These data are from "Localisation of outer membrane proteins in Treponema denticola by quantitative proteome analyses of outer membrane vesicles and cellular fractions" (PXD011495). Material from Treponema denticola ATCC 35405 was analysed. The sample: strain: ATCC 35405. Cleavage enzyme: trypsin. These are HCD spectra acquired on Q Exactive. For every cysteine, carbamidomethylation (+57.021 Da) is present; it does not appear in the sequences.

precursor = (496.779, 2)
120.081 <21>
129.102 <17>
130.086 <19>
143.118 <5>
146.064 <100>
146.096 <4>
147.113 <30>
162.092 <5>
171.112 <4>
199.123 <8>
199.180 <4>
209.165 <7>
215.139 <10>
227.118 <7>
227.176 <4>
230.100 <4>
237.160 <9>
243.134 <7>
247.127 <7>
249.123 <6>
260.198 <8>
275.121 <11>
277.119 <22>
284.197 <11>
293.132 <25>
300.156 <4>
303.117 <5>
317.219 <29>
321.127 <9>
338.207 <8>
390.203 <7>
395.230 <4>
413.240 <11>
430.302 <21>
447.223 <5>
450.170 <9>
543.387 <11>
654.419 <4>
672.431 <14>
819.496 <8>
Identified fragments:
Imm-F: 120.081
y1-H2O: 129.102
y1-NH3: 130.086
internal-LG-CO: 143.118
a1: 146.064
y1: 147.113
internal-LG: 171.112
internal-IL-CO: 199.180
internal-EI-CO: 215.139
internal-IL: 227.176
internal-EI: 243.134
internal-FE-CO: 249.123
y2: 260.198
internal-FE: 277.119
internal-ILG: 284.197
a2: 293.132
b2-H2O: 303.117
y3: 317.219
b2: 321.127
internal-FEI: 390.203
internal-EILG: 413.240
y4: 430.302
b3: 450.170
y5: 543.387
y6-H2O: 654.419
y6: 672.431
y7: 819.496
Candidate sequences: {"[+42.0106]-MFEILGIK": 0.85}
Formula: C47H77N9O12S; Calculated monoisotopic mass: 991.5412 Da; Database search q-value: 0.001; Protein match: Iron compound ABC transporter, periplasmic iron compound-binding protein, putative (TDE_0748, Q73PP9); Location: 263-270; Measured neutral mass: 991.543 Da; Order not shown by the fragments: none